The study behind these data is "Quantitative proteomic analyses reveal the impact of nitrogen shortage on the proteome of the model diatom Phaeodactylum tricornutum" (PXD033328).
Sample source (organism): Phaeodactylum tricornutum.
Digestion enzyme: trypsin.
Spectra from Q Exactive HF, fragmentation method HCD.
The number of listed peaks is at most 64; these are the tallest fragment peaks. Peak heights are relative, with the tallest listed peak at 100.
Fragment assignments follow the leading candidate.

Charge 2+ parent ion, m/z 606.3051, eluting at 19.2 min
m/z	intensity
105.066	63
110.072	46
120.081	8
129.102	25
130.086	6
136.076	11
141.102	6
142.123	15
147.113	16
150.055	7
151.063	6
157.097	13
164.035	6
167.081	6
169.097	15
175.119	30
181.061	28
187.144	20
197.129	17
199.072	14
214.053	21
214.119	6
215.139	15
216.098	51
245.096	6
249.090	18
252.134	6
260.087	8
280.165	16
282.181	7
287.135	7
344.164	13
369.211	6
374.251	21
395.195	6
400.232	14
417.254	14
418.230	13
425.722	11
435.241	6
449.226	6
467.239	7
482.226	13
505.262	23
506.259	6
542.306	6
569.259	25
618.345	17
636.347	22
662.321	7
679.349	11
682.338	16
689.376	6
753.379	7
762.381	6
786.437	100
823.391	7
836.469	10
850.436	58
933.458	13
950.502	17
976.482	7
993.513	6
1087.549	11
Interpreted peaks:
* 147.113 = y1 +K
* 395.195 = y3 +TM(ox)
* 482.226 = y4 +S
* 569.259 = y5 +S
* 682.338 = y6 +L
* 753.379 = y7 +A
* 850.436 = y8 +P
* 425.722 = y8++
* 215.139 = b2 +IT
* 129.102 = y1-H2O
* 130.086 = y1-NH3
* 418.230 = y4-CH4SO
* 505.262 = y5-CH4SO
* 618.345 = y6-CH4SO
* 786.437 = y8-CH4SO
* 197.129 = b2-H2O
* 344.164 = b3-H2O
* 187.144 = a2
* 282.181 = int PAL
* 369.211 = int PALS
Peptide: ITM(ox)PALSSTM(ox)K (confidence 0.99)
Modifications: oxidation on M3 and oxidation on M10
Formula: C50H90N12O18S2
Calculated monoisotopic mass: 1210.5937 Da
Precursor mass error: +1.6 ppm
Explained intensity: 40%
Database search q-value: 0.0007
Source protein: Lipoyl-binding domain-containing protein (PTTT1_LOCUS49698, A0A8J9T672)
Taxon: Phaeodactylum tricornutum
Precursor neutral mass: 1210.596 Da
Stretches of unproven order: I1-T2, T9-M10